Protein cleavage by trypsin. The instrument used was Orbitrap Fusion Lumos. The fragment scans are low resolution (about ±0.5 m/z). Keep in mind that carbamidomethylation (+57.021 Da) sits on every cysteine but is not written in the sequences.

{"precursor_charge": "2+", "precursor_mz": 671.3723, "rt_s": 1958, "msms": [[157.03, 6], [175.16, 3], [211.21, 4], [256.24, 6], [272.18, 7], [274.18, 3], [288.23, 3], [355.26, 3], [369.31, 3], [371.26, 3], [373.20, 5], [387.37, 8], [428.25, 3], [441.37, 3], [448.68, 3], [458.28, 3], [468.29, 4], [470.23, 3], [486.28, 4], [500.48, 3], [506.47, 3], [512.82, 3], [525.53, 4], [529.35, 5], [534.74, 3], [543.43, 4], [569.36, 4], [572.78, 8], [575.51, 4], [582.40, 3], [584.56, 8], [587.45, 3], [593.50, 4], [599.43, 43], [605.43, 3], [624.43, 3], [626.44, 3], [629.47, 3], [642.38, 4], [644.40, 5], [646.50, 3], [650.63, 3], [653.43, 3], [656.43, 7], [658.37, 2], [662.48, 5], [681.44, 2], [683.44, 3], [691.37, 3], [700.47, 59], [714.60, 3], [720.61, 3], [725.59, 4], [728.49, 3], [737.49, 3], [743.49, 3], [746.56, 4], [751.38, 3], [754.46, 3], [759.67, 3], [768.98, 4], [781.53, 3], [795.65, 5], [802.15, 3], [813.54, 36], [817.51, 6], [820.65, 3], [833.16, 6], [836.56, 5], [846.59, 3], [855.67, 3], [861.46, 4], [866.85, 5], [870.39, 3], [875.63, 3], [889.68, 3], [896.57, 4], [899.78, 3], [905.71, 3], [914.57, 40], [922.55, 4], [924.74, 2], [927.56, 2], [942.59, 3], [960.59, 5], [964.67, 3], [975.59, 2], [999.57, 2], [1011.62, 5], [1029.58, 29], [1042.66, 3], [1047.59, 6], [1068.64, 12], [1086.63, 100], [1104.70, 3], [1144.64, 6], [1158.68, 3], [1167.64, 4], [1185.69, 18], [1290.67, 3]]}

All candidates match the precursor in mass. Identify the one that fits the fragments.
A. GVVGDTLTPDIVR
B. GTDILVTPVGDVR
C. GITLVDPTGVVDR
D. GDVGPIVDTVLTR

Candidate A, GVVGDTLTPDIVR.

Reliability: 0.99
Fragment ions: y1 at 175.16, y2 at 274.18, y3 at 387.37, y5 at 599.43, y6 at 700.47, y7 at 813.54, y8 at 914.57, y9 at 1029.58, y10 at 1086.63, y11 at 1185.69, b5 at 428.25, b6 at 529.35, b7 at 642.38, b8 at 743.49, b11 at 1068.64, y3-H2O at 369.31, y5-NH3 at 582.40, y6-NH3 at 683.44, y8-H2O at 896.57, y9-H2O at 1011.62, y11-H2O++ at 584.56, b7-H2O at 624.43, a10 at 927.56